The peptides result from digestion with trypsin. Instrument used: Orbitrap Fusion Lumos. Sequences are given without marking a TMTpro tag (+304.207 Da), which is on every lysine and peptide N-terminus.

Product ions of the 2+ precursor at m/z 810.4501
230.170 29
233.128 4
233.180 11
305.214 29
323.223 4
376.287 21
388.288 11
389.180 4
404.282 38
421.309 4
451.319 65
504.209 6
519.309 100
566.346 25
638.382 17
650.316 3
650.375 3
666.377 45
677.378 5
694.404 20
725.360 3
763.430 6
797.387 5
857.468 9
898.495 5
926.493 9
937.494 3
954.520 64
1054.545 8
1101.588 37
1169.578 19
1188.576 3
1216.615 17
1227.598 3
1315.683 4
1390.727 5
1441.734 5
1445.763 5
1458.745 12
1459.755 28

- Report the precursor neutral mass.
  M = (m/z − 1.00728) × 2 = 1618.886 Da.

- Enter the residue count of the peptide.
  Number of residues: 8.

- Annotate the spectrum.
  451.32	y1
566.35	y2
694.40	y3
857.47	y4
954.52	y5
1101.59	y6
1216.62	y7
404.28	b1
519.31	b2
666.38	b3
763.43	b4
926.49	b5
1054.55	b6
1169.58	b7
677.38	y3-NH3
937.49	y5-NH3
376.29	a1
638.38	a3
898.50	a5
389.18	internal PYQ
504.21	internal PYQD
305.21	intact tag

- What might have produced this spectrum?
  {"VDFPYQDK": "99%"}

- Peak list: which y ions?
  y1, y2, y3, y4, y5, y6 and y7.

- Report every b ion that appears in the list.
  b1, b2, b3, b4, b5, b6 and b7.